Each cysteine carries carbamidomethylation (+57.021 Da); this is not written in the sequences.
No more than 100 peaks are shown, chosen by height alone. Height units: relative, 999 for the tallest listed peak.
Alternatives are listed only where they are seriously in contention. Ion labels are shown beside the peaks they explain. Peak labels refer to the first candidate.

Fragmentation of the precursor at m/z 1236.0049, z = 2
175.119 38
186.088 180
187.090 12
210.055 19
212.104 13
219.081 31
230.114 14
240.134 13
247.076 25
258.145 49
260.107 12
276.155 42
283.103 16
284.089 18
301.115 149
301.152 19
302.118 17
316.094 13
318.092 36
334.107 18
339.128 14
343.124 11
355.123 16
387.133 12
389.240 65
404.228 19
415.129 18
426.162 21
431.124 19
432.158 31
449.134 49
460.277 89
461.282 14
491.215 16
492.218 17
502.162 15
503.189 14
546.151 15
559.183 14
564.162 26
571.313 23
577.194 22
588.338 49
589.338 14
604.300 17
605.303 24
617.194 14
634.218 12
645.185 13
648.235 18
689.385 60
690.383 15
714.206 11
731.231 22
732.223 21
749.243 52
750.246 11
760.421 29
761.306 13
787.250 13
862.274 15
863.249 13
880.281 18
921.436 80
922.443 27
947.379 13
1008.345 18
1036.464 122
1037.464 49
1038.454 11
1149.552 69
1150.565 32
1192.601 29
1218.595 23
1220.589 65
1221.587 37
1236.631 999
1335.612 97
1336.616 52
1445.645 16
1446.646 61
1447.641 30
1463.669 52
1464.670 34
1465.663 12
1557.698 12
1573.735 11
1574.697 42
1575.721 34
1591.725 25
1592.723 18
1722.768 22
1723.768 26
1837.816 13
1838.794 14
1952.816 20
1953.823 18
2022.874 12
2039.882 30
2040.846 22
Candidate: none found
Neutral mass: 2469.995 Da

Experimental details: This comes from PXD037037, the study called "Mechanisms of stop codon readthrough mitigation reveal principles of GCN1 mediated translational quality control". The study covers Caenorhabditis elegans and Homo sapiens. The digest was prepared with trypsin. Mass spectrometer Q Exactive HF, fragmentation HCD.